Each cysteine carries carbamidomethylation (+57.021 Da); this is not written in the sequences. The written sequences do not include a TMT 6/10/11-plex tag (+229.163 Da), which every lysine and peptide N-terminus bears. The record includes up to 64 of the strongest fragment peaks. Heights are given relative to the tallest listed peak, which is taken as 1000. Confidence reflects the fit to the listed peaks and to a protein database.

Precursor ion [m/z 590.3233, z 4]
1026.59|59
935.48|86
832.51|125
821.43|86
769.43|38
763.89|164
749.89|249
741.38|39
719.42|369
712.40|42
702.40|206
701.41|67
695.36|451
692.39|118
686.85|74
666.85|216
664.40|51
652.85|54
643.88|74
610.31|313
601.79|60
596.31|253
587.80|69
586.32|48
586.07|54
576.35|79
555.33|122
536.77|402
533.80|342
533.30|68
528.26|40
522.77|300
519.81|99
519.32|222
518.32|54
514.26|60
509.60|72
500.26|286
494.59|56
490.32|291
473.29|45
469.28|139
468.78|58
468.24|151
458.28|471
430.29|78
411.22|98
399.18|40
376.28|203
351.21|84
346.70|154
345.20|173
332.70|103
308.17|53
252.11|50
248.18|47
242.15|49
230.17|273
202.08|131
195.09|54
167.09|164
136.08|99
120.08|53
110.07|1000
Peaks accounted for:
- immonium H, 110.07
- immonium F, 120.08
- int. GH-CO, 167.09
- int. GH, 195.09
- cleaved tag, 230.17
- int. LQ, 242.15
- int. NH, 252.11
- int. IGH, 308.17
- b(1), 345.20
- b(4)(2+), 346.70
- y(4)-H2O(2+), 351.21
- y(1), 376.28
- int. NHF, 399.18
- b(5)(2+), 411.22
- a(2), 430.29
- b(2), 458.28
- b(6)(2+), 468.24
- y(2)-NH3, 473.29
- y(2), 490.32
- b(11)(3+), 509.60
- b(7)-NH3(2+), 528.26
- b(7)(2+), 536.77
- b(3), 555.33
- p-NH3(4+), 586.07
- p-NH3(4+) iso1, 586.32
- b(8)-NH3(2+), 601.79
- b(8)(2+), 610.31
- y(9)(2+), 643.88
- a(4), 664.40
- b(9)(2+), 666.85
- b(10)-NH3(2+), 686.85
- b(4), 692.39
- b(10)(2+), 695.36
- y(4)-H2O, 701.41
- y(4)-NH3, 702.40
- y(10)(2+), 712.40
- y(4), 719.42
- b(11)(2+), 763.89
- y(11)(2+), 769.43
- b(5), 821.43
- y(5), 832.51
- b(6), 935.48
- y(7), 1026.59
Match: DIPHENHFIGHLQTNK
Posterior probability: 99%
Theoretical neutral mass: 2357.2646 Da
Matched intensity: 71%
Backbone bonds with an ion: 14 of 15
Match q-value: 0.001
Measured neutral mass: 2357.264 Da
Order not fixed by the main ion series: Q13-T14

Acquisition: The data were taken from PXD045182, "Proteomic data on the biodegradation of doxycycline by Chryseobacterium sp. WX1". The origin of the sample is Chryseobacterium sp. P567. Cells lysed in 8 M urea/1% SDS with sonication, BCA quantified, reduced, alkylated, digested; peptides TMT-labelled, pooled, fractionated by high-pH C18 UPLC; fractions analysed on Orbitrap Exploris 480. Recorded for this sample: strain: WX1; material: cells; time: 24 h; medium: doxycycline degradation medium. Proteolysis: trypsin. Measured on Orbitrap Exploris 480 (HCD).